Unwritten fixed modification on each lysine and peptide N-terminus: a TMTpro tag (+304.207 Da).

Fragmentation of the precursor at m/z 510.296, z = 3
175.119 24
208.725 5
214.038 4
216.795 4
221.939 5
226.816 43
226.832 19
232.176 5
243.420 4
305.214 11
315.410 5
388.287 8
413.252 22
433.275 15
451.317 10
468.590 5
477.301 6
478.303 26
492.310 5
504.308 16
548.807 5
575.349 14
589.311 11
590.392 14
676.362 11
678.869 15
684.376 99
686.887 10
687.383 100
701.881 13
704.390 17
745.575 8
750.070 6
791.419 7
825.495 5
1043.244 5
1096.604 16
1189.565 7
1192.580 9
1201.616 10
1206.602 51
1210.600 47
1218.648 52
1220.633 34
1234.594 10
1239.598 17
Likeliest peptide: QAAESMKR (prob. 98%)
PTMs: only the fixed ones; Matched intensity: 20%; Backbone bonds with an ion: 6 of 7; Measured neutral mass: 1527.866 Da
Interpreted peaks:
y1 175.119
cleaved tag 305.214
y4(2+) 413.252
b1 433.275
b2 504.308
y7(2+) 548.807
b3 575.349
y2-NH3 590.392
b4 704.390
b5 791.419
y4 825.495
y7 1096.604

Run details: The protein sample was treated with trypsin for digestion. Acquired on Orbitrap Fusion Lumos.